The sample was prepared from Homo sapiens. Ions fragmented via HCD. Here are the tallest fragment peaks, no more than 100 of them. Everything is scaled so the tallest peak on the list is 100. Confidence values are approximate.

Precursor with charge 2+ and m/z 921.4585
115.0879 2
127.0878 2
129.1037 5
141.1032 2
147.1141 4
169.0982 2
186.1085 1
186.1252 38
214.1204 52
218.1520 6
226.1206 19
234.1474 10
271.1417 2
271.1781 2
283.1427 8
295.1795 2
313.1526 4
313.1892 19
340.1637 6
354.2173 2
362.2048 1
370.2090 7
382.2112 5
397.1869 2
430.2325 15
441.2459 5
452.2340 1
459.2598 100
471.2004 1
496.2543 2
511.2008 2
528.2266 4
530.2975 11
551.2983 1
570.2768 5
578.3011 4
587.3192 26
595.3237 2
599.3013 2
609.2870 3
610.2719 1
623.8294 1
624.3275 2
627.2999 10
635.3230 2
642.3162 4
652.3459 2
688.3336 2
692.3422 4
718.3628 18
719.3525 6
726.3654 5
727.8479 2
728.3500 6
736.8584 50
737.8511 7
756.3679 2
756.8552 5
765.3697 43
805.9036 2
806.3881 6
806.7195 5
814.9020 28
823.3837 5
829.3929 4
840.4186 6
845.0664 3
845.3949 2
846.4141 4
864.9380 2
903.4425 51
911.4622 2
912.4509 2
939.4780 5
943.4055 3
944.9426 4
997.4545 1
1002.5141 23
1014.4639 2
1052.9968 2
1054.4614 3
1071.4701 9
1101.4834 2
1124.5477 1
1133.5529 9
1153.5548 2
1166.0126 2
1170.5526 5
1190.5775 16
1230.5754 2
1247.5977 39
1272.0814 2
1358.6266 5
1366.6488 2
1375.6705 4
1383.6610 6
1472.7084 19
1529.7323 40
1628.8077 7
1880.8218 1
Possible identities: {"NVVGPQGGMVGQMGAPQSK": "99%"}
Modified residues: none
Organism: Homo sapiens
Precursor neutral mass: 1840.902 Da
Interpreted peaks: 147.1141 is y(1); 234.1474 is y(2); 362.2048 is y(3); 459.2598 is y(4); 530.2975 is y(5); 587.3192 is y(6); 718.3628 is y(7); 846.4141 is y(8); 903.4425 is y(9); 1002.5141 is y(10); 1133.5529 is y(11); 1190.5775 is y(12); 1247.5977 is y(13); 688.3336 is y(14)^2+; 1472.7084 is y(15); 736.8584 is y(15)^2+; 1529.7323 is y(16); 765.3697 is y(16)^2+; 1628.8077 is y(17); 814.9020 is y(17)^2+; 214.1204 is b(2); 313.1892 is b(3); 370.2090 is b(4); 595.3237 is b(6); 652.3459 is b(7); 939.4780 is b(10); 1383.6610 is b(15); 129.1037 is y(1)-H2O; 441.2459 is y(4)-H2O; 829.3929 is y(8)-NH3; 1230.5754 is y(13)-NH3; 1358.6266 is y(14)-NH3; 727.8479 is y(15)-H2O^2+; 728.3500 is y(15)-NH3^2+; 756.3679 is y(16)-H2O^2+; 756.8552 is y(16)-NH3^2+; 805.9036 is y(17)-H2O^2+; 806.3881 is y(17)-NH3^2+; 295.1795 is b(3)-H2O; 578.3011 is b(6)-NH3; 635.3230 is b(7)-NH3; 692.3422 is b(8)-NH3; 823.3837 is b(9)-NH3; 186.1252 is a(2); 912.4509 is precursor-H2O^2+; 141.1032 is internal AP-CO; 169.0982 is internal AP; 226.1206 is internal PQ; 283.1427 is internal GPQ; 313.1526 is internal PQS; 340.1637 is internal GPQG; 382.2112 is internal VGPQ; 570.2768 is internal PQGGMV